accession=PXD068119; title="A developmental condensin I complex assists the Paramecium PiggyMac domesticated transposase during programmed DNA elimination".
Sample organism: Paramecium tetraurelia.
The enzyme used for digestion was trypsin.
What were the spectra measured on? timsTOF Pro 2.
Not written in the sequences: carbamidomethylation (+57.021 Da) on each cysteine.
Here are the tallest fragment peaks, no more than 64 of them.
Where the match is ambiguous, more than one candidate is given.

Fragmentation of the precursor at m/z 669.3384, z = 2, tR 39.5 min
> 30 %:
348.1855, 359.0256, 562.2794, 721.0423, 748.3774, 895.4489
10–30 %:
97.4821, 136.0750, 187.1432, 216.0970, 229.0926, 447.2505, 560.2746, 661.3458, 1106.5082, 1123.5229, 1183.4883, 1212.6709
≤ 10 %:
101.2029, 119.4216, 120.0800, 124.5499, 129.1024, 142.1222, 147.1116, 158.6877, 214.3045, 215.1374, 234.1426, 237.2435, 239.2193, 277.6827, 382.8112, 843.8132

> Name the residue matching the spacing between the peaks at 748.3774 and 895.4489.
The peaks are 147.0715 apart, matching phenylalanine (F) with residue mass 147.0684.

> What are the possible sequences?
LTNNFSVDVNSK (99%)

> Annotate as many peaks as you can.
[(147.11, "y1"), (234.14, "y2"), (348.19, "y3"), (447.25, "y4"), (562.28, "y5"), (661.35, "y6"), (748.38, "y7"), (895.45, "y8"), (1123.52, "y10"), (215.14, "b2"), (129.10, "y1-H2O"), (1106.51, "y10-NH3"), (187.14, "a2"), (216.10, "int. TN"), (229.09, "int. NN"), (120.08, "imm. F")]